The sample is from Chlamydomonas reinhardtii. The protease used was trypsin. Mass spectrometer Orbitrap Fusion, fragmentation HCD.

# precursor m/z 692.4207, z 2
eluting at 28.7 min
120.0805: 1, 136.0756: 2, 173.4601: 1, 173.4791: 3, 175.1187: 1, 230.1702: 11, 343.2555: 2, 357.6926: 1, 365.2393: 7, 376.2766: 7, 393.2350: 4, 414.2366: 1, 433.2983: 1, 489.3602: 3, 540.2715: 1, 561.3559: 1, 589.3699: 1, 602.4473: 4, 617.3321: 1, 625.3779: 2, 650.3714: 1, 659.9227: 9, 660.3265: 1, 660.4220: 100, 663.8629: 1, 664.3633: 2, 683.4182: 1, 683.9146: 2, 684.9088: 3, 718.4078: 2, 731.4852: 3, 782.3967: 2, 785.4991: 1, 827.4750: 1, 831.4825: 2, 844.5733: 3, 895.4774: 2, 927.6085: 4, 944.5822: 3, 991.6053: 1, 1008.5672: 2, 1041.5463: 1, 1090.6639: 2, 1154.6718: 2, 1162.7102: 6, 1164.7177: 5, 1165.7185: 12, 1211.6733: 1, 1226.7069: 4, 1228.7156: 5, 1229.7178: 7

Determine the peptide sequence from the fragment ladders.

The uncharged mass of the precursor at m/z 692.4207 (2+) is 1382.827 Da.

y ions, from the C-terminus, starting at water plus a proton (19.018):
y1 376.2766: +357.2588 = K(+229.16)
y2 489.3602: +113.0836 = L/I
y3 602.4473: +113.0871 = L/I
y4 731.4852: +129.0379 = E
y5 844.5733: +113.0881 = L/I
y6 991.6053: +147.0320 = M(+15.99)
How far from the last y ion to MH+? 392.23 = Y with the terminal +229.16

Reading the b ions from the N-terminus, with a proton (1.007) as the start:
b1 393.2350: +392.2277 = Y with the terminal +229.16
b2 540.2715: +147.0365 = M(+15.99)
b4 782.3967: +242.1252 = a gap consistent with E + L/I
b5 895.4774: +113.0807 = L/I
b6 1008.5672: +113.0898 = L/I
From the end of the b ladder to the whole peptide (MH+, less water): 357.26 = K(+229.16)

Spectrum assigned to [TMT6plex]-YM[Oxidation]LELLK[TMT6plex] (calc. 1382.825 Da). Note that the steps do not separate L from I.

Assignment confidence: almost certain, 99%
What each peak is: 376.2766 (y(1)) | 489.3602 (y(2)) | 602.4473 (y(3)) | 731.4852 (y(4)) | 844.5733 (y(5)) | 991.6053 (y(6)) | 393.2350 (b(1)) | 540.2715 (b(2)) | 782.3967 (b(4)) | 895.4774 (b(5)) | 1008.5672 (b(6)) | 927.6085 (y(6)-CH4SO) | 831.4825 (b(5)-CH4SO) | 365.2393 (a(1)) | 660.4220 (parent-CH4SO²⁺) | 683.4182 (parent-H2O²⁺) | 683.9146 (parent-NH3²⁺) | 136.0756 (immonium Y) | 230.1702 (whole tag)